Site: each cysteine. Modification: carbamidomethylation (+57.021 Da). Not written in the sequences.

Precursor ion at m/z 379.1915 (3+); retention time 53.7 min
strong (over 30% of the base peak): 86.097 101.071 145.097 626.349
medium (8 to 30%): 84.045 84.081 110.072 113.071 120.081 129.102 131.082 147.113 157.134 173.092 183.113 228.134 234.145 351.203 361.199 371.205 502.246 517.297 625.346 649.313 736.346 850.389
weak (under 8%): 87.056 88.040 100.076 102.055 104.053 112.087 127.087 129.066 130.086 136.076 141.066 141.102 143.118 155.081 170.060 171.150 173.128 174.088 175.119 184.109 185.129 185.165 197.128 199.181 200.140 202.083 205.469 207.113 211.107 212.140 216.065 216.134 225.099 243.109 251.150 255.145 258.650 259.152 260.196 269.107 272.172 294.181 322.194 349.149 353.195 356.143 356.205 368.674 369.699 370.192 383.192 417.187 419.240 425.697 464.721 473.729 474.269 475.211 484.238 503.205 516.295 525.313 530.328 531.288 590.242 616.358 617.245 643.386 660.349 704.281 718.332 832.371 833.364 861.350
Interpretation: TALNSFMHSK (0.99)
Monoisotopic mass: 1134.5492 Da; Mass error: +3.1 ppm; Share of listed intensity explained: 58%; Protein match: Ribosome quality control complex subunit NEMF (NEMF, O60524); Observed mass: 1134.553 Da
Explained peaks: 84.081 is imm K-NH3, 86.097 is imm L/I, 87.056 is imm N, 104.053 is imm M, 110.072 is imm H, 120.081 is imm F, 129.102 is y(1)-H2O, 130.086 is y(1)-NH3, 145.097 is a(2), 147.113 is y(1), 155.081 is b(2)-H2O, 157.134 is AL-CO internal, 173.092 is b(2), 174.088 is NS-CO internal, 185.129 is AL internal, 200.140 is LN-CO internal, 202.083 is NS internal, 216.134 is y(2)-H2O, 225.099 is HS internal, 228.134 is LN internal, 234.145 is y(2), 269.107 is MH internal, 349.149 is NSF internal, 353.195 is y(3)-H2O, 368.674 is y(6) 2+, 371.205 is y(3), 383.192 is b(4)-NH3, 417.187 is y(7)-NH3 2+, 425.697 is y(7) 2+, 473.729 is y(8)-NH3 2+, 484.238 is y(4)-H2O, 502.246 is y(4), 503.205 is SFMH internal, 649.313 is y(5), 718.332 is y(6)-H2O, 736.346 is y(6), 832.371 is y(7)-H2O, 833.364 is y(7)-NH3, 850.389 is y(7)

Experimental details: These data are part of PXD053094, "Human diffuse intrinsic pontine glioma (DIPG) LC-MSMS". Derived from Homo sapiens. enzyme=trypsin. Spectra were acquired by HCD fragmentation; the instrument was Q Exactive HF.